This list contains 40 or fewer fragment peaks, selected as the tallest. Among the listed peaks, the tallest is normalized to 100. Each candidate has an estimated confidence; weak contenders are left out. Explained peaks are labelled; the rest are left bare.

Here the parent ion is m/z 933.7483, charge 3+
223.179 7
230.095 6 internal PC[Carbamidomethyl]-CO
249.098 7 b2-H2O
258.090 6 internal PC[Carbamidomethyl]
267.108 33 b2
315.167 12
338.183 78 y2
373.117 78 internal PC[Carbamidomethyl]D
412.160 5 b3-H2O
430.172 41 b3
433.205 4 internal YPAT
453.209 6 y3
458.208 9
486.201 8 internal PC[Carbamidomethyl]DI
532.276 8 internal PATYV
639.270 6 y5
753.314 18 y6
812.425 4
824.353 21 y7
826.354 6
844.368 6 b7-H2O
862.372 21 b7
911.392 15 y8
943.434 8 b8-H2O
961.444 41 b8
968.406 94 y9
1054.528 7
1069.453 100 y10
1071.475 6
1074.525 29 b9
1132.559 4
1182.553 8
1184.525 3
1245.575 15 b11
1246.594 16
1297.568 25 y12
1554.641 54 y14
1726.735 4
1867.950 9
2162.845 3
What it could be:
1. EHYPATYVIGNPC[Carbamidomethyl]DITGSANADDYR [99%]
Calculated mass: 2798.2242 Da
Intensity explained: 88%
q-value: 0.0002
Protein match: CoA-binding protein (NVIE_003120, A0A060HMT2)
Position in protein: 589-613
Taxon: Nitrososphaera viennensis
Observed mass: 2798.223 Da
Residues whose order the peaks leave open: E1-H2, P4-Y7, G10-N11, P12-C13, D14-I15, A21-D22, Y24-R25

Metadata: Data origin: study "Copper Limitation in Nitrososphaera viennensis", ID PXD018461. This sample is of Nitrososphaera viennensis EN76 origin. Experimental condition: strain: EN76; material: cells; treatment: copper limitation (TETA chelator); time: 13 days; extract: TRIzol protein extract. The proteins underwent trypsin digestion. Acquired on Q Exactive Plus. Fragment peaks have been charge-reduced to 1+ wherever their charge could be determined.